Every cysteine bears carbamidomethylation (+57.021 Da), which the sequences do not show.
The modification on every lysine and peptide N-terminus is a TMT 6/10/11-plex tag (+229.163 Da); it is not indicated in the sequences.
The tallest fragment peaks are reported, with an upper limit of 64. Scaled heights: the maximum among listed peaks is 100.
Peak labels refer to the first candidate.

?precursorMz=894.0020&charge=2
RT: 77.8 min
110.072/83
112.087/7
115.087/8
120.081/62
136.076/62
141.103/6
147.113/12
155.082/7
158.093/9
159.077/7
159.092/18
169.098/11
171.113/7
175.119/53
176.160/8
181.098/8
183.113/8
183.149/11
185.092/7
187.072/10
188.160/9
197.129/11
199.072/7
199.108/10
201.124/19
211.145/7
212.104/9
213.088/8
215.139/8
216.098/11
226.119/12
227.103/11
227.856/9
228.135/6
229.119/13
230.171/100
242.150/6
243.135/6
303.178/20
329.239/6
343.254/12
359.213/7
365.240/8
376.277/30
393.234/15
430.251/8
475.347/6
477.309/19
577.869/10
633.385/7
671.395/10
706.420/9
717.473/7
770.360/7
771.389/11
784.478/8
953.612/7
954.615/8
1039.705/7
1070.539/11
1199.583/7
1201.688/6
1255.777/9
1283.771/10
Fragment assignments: 376.28 is y1 +K; 475.35 is y2 +V; 717.47 is y4 +EL; 393.23 is b1 +Y; 771.39 is b4 +YTN; 1070.54 is b7 +LAD; 1199.58 is b8 +E; 365.24 is a1; 136.08 is Imm-Y; 230.17 is intact tag
Putative peptide: YYTNLADELVK (prob. 99%)
Modified residues: only the fixed ones
Molecular formula: C77[13C]8H133N15[15N]2O24
Precursor error: -1.3 ppm
Explained intensity: 28%
Cleavages seen: 6 of 10
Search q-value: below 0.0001

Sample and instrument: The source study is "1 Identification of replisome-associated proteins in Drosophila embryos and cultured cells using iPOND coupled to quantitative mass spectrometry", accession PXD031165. The sample was sourced from Drosophila melanogaster. Recorded for this sample: extract: iPOND streptavidin pull-down of EdU-labelled nascent chromatin; multiplexed conditions: EdU pulse and thymidine chase replicates. Digested with trypsin. Fragmented using HCD.